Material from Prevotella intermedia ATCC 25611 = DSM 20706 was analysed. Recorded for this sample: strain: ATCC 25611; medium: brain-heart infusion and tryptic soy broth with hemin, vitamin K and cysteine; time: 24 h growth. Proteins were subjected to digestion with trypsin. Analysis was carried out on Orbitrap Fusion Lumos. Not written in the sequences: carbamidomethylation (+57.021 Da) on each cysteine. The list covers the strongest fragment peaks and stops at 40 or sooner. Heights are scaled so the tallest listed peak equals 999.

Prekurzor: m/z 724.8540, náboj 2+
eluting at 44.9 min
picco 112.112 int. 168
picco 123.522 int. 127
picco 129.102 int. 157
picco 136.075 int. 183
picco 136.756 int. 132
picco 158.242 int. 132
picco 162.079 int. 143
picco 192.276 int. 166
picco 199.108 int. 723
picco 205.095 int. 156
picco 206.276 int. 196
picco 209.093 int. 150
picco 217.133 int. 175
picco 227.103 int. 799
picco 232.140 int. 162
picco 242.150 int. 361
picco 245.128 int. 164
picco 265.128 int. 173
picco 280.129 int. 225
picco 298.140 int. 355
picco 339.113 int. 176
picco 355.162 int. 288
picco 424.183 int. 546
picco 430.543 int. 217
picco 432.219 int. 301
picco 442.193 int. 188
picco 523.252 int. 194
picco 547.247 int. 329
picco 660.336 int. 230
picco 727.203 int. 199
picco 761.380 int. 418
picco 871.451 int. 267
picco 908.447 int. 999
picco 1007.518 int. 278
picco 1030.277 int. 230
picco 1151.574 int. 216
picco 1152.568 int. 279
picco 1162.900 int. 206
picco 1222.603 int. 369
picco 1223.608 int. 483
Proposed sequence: (+26.02)-EAAGSVFTLDAEGR 0.85
Mods: an acetaldehyde adduct on the N-terminus | Matched intensity: 67% | Bonds covered: 10 of 13 | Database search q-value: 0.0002 | Order not shown by the fragments: E1-A2, A11-E12, G13-R14
Identified fragments: 199.108 a2+; 209.093 b2-H2O+; 227.103 b2+; 232.140 y2+; 280.129 b3-H2O+; 298.140 b3+; 355.162 b4+; 424.183 b5-H2O+; 432.219 y4+; 442.193 b5+; 523.252 b6-H2O+; 547.247 y5+; 660.336 y6+; 761.380 y7+; 908.447 y8+; 1007.518 y9+; 1151.574 y11+; 1152.568 y11+ isotope; 1222.603 y12+; 1223.608 y12+ isotope